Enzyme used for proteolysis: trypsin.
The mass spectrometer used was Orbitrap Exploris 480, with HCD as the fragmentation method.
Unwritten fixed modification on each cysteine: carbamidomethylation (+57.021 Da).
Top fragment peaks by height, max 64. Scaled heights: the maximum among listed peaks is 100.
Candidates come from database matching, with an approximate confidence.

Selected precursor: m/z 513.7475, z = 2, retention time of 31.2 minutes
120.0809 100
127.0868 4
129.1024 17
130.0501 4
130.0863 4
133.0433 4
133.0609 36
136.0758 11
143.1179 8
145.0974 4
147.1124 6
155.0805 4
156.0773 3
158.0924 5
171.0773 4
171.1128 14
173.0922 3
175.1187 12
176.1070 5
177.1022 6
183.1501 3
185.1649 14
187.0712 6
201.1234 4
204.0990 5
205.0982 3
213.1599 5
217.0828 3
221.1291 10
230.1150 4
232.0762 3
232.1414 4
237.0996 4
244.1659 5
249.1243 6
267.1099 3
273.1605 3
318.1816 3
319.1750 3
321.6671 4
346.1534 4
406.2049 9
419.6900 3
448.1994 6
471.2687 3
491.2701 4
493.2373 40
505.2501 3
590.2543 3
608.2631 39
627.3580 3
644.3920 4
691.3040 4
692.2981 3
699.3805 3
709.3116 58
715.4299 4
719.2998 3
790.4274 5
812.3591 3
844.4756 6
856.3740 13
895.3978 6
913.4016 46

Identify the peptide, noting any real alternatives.
#1 LGFTDSSSGR (0.99)

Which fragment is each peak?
{"y1": 175.1187, "y2": 232.1414, "y3": 319.1750, "y4": 406.2049, "y5": 493.2373, "y6": 608.2631, "y7": 709.3116, "y8": 856.3740, "y9": 913.4016, "b2": 171.1128, "b3": 318.1816, "y1-NH3": 158.0924, "y6-H2O": 590.2543, "y7-H2O": 691.3040, "y7-H2O(2+)": 346.1534, "y8-H2O(2+)": 419.6900, "y9-H2O": 895.3978, "y9-H2O(2+)": 448.1994, "a2": 143.1179, "GF-CO internal": 177.1022, "GF internal": 205.0982, "TD internal": 217.0828, "FT-CO internal": 221.1291, "FT internal": 249.1243, "imm. F": 120.0809}

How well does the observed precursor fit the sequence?
The m/z calculates to 513.7462, so the error is +2.6 ppm.

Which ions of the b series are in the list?
b2 and b3.